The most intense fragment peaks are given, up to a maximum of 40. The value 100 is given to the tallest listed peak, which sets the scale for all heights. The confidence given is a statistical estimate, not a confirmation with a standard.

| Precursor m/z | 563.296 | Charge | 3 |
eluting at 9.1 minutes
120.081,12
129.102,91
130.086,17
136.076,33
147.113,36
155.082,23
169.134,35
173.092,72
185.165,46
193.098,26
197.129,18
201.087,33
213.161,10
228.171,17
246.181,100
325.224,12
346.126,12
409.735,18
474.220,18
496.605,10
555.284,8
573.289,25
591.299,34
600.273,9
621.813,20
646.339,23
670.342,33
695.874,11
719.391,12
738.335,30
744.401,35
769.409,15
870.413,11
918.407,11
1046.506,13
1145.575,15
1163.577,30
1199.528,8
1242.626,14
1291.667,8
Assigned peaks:
| m/z | ion |
|---|---|
| 246.18 | y2 |
| 129.10 | y1-H2O |
| 173.09 | a2 |
| 147.11 | y1 |
| 169.13 | PV-CO internal |
| 744.40 | y13 2+ |
| 591.30 | y5 |
| 201.09 | b2 |
| 670.34 | PVKTED internal |
| 1163.58 | y10 |
| 573.29 | y5-H2O |
| 646.34 | y11 2+ |
| 474.22 | KTED internal |
| 409.74 | y7 2+ |
| 197.13 | PV internal |
| 228.17 | y2-H2O |
| 130.09 | y1-NH3 |
| 1145.58 | y10-H2O |
| 325.22 | PVK internal |
| 346.13 | TED internal |
| 719.39 | y6 |
| 695.87 | y12 2+ |
| 870.41 | b8 |
| 496.61 | y13 3+ |
| 1291.67 | y11 |
Top hit: AEPVKTEDVKTEDVK (confidence 99%)
PTMs: none
Elemental formula: C72H122N18O28
Matched intensity: 72%
Cleavages seen: 9 of 14
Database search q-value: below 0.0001
Protein: tRNA pseudouridine(55) synthase (SMACR_04434, A0A8S9A656)
Residues: 440-454
Residues whose order the peaks leave open: A1-E2, T6-D8, T11-D13

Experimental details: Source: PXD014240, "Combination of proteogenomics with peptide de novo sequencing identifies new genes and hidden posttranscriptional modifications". The sample derives from Sordaria macrospora. Peptides were produced with trypsin as the protease.